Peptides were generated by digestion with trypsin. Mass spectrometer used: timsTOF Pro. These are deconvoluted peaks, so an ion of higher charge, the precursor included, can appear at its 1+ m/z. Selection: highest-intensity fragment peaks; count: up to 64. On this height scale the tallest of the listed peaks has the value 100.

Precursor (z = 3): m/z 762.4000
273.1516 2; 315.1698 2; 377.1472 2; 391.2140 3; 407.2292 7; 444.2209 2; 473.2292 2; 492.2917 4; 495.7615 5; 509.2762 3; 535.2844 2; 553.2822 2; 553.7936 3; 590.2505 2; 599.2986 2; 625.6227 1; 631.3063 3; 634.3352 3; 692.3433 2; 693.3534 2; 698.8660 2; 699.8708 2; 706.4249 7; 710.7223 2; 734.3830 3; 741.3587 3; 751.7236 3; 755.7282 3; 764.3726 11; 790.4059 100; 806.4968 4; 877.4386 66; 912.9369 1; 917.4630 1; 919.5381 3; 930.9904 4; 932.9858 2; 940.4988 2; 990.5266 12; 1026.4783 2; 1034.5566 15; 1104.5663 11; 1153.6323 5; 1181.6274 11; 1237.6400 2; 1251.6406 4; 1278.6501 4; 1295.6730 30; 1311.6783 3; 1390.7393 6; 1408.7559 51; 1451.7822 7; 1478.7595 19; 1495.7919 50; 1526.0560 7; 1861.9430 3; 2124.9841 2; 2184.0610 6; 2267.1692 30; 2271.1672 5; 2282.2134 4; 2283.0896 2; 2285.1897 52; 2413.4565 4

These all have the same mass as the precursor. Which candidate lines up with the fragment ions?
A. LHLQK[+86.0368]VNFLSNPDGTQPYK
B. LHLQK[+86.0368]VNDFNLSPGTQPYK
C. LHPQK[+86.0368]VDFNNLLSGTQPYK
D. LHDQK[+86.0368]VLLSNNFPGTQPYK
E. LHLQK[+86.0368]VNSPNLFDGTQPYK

Option B: LHLQK[+86.0368]VNDFNLSPGTQPYK. How many b and y ions does each candidate match? 7 for A, 17 for B, 3 for C, 6 for D and 7 for E.

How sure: 0.90
Marked peaks: 377.1472 (NDF internal) | 407.2292 (y3) | 492.2917 (b4) | 495.7615 (y9 2+) | 509.2762 (b8-NH3 2+) | 535.2844 (y4) | 693.3534 (y6) | 706.4249 (b5) | 790.4059 (y7) | 877.4386 (y8) | 919.5381 (b7) | 930.9904 (b16-H2O 2+) | 990.5266 (y9) | 1034.5566 (b8) | 1104.5663 (y10) | 1153.6323 (a9) | 1181.6274 (b9) | 1251.6406 (y11) | 1278.6501 (b10-NH3) | 1295.6730 (b10) | 1390.7393 (b11-H2O) | 1408.7559 (b11) | 1478.7595 (b12-NH3) | 1495.7919 (b12) | 1861.9430 (b16-NH3) | 2285.1897 (prec)